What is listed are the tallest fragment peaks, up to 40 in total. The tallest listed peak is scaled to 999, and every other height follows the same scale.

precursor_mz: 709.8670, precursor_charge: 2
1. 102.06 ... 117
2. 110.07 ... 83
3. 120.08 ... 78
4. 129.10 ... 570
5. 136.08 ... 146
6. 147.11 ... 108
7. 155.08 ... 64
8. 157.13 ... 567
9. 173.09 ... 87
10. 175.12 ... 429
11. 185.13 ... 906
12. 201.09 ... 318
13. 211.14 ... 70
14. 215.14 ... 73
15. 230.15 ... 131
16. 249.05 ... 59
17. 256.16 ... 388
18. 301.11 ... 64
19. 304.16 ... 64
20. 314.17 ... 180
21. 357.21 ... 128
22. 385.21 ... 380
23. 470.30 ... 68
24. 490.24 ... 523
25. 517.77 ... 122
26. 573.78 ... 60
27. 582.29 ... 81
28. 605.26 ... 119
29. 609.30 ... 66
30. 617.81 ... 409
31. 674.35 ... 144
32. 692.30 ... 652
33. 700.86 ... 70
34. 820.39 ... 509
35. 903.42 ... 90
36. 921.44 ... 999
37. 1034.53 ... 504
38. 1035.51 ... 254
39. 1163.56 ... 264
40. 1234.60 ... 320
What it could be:
1) ALAELTKSDWER	confident, 99%
Mods: none | Chemical formula: C62H99N17O21 | Theoretical neutral mass: 1417.7201 Da | Error: -0.5 ppm | Share of listed intensity explained: 84% | Backbone bonds with an ion: 11 of 11 | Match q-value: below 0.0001 | Measured neutral mass: 1417.719 Da
Annotation: y(7)+ 921.44 | b(2)+ 185.13 | y(5)+ 692.30 | a(2)+ 157.13 | y(3)+ 490.24 | y(6)+ 820.39 | y(8)+ 1034.53 | y(1)+ 175.12 | y(10)++ 617.81 | b(3)+ 256.16 | b(4)+ 385.21 | y(10)+ 1234.60 | internal AE 201.09 | y(9)+ 1163.56 | internal LAE 314.17 | y(11)++ 674.35 | internal TK 230.15 | a(4)+ 357.21 | y(8)++ 517.77 | y(4)+ 605.26 | imm E 102.06 | internal AE-CO 173.09 | y(9)++ 582.29 | internal LT 215.14 | parent-H2O++ 700.86 | y(10)-NH3++ 609.30 | y(2)+ 304.16 | y(9)-NH3++ 573.78

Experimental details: Source species: Homo sapiens. Peptides were produced with trypsin as the protease. Run on Orbitrap Exploris 240, fragmented with HCD.